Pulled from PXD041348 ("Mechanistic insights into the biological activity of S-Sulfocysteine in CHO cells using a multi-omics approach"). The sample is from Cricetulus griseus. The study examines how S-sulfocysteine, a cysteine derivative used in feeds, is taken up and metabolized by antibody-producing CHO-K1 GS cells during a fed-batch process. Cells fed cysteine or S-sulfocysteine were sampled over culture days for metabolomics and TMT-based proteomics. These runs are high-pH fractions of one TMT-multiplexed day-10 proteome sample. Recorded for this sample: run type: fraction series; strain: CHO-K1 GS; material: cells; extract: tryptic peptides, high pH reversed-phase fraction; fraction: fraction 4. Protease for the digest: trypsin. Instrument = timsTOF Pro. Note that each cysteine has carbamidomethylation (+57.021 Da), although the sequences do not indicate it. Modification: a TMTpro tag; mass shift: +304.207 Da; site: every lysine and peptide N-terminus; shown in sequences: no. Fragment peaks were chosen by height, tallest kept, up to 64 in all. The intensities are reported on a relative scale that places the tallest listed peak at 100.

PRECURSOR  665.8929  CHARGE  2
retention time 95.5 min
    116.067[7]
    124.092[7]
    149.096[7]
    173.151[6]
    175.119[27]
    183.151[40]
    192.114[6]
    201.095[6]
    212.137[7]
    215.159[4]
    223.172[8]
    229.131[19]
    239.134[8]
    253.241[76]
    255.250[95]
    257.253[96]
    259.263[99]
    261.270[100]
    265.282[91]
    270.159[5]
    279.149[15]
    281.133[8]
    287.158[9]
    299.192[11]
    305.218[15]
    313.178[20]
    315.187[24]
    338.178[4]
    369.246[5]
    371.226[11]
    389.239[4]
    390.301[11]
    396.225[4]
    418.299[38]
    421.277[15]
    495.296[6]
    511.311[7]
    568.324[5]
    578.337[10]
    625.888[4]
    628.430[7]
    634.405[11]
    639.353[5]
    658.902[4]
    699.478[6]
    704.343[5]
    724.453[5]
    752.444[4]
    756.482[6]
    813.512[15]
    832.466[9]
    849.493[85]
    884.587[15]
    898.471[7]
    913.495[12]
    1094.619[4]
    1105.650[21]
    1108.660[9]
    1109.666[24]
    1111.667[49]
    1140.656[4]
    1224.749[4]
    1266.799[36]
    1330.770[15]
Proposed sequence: LPLAGGVM[+15.9949]PR
Conf.: 0.90
Formula: C53[13C]7H104N14[15N]2O15S | Theoretical neutral mass: 1329.7763 Da | Matched intensity: 17% | Cleavages seen: 6 of 9 | Residues the ladder does not order: P2-L3, V7-P9
Interpreted peaks:
175.119  y1
390.301  a1
418.299  b1
568.324  y6-CH4SO
628.430  b3
639.353  y7-CH4SO
699.478  b4
752.444  y8-CH4SO
756.482  b5
813.512  b6
849.493  y9-CH4SO
913.495  y9